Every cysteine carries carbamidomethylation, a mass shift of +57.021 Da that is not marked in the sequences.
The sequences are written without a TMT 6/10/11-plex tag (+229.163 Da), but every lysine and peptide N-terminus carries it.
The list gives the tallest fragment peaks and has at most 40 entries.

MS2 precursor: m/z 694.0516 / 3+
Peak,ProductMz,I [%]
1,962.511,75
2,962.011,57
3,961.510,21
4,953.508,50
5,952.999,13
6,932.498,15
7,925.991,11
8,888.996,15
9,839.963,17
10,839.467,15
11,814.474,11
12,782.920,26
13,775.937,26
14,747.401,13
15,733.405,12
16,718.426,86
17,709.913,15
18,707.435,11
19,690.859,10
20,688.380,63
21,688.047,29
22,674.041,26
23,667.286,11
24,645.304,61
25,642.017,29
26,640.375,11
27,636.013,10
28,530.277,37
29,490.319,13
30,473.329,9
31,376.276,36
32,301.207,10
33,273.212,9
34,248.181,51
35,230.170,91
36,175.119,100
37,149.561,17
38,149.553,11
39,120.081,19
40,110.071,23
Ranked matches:
1. ANDDLKENIAIVER + a sodium ion in place of a proton (+21.982 Da) (site open)	90%
Neutral mass: 2079.133 Da
Labelled peaks:
y1+ 175.12
y7+ 814.47
y10++ 707.44
y11++ 775.94
b1+ 301.21
b3+ 530.28
b4+ 667.29
b8++ 690.86
b9++ 747.40
b10++ 782.92
b11++ 839.47
b12++ 889.00
a1+ 273.21
prec-H2O+++ 688.05
prec-NH3+++ 688.38
whole tag 230.17
b11++ 13C 839.96

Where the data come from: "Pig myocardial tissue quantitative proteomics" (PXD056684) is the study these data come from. Species of origin: Sus scrofa domesticus. Enzymatic digestion was performed using trypsin. Tandem mass spectra were obtained on Orbitrap Fusion by means of HCD fragmentation.